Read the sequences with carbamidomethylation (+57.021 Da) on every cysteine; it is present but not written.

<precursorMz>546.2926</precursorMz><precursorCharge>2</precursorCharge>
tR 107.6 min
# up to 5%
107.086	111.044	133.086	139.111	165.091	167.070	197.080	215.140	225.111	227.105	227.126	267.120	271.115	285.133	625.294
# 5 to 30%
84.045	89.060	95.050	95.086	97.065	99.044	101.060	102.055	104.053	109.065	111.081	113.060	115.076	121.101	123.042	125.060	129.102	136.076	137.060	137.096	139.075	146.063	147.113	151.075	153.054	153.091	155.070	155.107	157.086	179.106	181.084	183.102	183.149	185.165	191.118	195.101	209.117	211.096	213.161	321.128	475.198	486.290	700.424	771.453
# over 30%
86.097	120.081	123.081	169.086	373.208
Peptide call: (ac)-MFATLLPEK, confident
Elemental formula: C51H82N10O14S; Calculated mass: 1090.5733 Da; Error: -2.4 ppm; Explained intensity: 40%; Bond coverage: 5 of 8; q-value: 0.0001; Protein match: Uncharacterized protein (GL50803_0040067, A8BA81); Species: Giardia intestinalis
Ions assigned: y1 147.113 | y3 373.208 | y4 486.290 | y6 700.424 | y7 771.453 | b2 321.128 | y1-18 129.102 | b4-18 475.198 | a1 146.063 | imm. E-18 84.045 | imm. L/I 86.097 | imm. E 102.055 | imm. M 104.053 | imm. F 120.081

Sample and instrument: The biological source of the sample is Giardia lamblia ATCC 50803. Sample details: material: trophozoite cells; medium: TYI-S-33; strain: WB-C6; genotype: parental, metronidazole sensitive. Digested with trypsin. The spectra come from Q Exactive Plus, and fragmentation was by HCD.